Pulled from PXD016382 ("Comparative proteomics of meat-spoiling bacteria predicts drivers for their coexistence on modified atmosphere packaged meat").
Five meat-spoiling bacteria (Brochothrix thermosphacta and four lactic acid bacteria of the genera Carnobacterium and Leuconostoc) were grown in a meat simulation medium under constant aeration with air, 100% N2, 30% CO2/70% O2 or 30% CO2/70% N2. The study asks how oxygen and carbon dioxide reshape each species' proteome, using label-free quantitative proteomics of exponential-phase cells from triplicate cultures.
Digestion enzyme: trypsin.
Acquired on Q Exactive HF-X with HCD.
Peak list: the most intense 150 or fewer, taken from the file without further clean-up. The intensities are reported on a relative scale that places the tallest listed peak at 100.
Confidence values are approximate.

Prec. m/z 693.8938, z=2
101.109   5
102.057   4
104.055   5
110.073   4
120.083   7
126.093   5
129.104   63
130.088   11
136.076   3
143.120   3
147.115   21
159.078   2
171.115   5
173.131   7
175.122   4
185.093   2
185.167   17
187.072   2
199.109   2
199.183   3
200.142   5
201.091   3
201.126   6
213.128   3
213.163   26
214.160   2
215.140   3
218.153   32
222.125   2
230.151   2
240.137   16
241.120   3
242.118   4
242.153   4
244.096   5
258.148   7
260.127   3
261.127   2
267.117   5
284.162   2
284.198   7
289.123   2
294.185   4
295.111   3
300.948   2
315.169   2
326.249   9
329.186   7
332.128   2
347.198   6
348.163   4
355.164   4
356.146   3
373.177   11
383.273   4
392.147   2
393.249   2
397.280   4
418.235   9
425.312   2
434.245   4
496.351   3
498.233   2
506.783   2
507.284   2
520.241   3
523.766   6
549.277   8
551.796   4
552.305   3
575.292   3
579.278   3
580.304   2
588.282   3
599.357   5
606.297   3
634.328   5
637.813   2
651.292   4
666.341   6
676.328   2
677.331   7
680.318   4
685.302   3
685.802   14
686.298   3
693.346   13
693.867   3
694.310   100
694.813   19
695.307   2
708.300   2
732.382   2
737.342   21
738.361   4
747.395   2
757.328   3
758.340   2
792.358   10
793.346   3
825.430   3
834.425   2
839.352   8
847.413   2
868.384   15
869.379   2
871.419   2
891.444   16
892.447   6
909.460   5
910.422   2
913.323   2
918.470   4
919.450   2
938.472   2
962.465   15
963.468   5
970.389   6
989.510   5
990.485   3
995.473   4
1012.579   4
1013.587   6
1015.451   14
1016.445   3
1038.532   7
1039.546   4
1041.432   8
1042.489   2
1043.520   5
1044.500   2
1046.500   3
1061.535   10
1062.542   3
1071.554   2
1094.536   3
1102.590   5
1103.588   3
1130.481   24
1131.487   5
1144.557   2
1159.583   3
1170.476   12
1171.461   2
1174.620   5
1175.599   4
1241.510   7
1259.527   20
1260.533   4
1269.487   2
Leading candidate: LVIVAVDASENTR
ID confidence: firm, 99%
Modified residues: none | Formula: C59H103N17O21 | Calculated mass: 1385.7514 Da | Share of listed intensity explained: 13% | Bond coverage: 8 of 12 | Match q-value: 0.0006 | Protein: YlxQ-related RNA-binding protein (RAK27_05615, A0AAW9K422) | Protein's organism: Carnobacterium maltaromaticum | Order not fixed by the main ion series: L1-V2, S9-T12
Matched peaks: 102.057 is immonium E, 175.122 is y1+, 185.167 is a2+, 213.163 is b2+, 326.249 is b3+, 496.351 is b5+, 588.282 is y5-H2O+, 606.297 is y5+, 677.331 is y6+, 792.358 is y7+, 962.465 is y9+, 963.468 is y9+ isotope, 1043.520 is y10-H2O+, 1044.500 is y10-NH3+, 1061.535 is y10+, 1062.542 is y10+ isotope, 1174.620 is y11+
Probable second peptide in the scan: KEDFMGMMAEAK (2+, m/z 694.32): 147.115 is y1+, 218.153 is y2+, 258.148 is b2+, 347.198 is y3+, 373.177 is b3+, 418.235 is y4+, 549.277 is y5+, 651.292 is b5+, 680.318 is y6+, 737.342 is y7+, 839.352 is b7+, 868.384 is y8+, 970.389 is b8+, 1015.451 is y9+, 1041.432 is b9+, 1130.481 is y10+, 1170.476 is b10+, 1241.510 is b11+, 1259.527 is y11+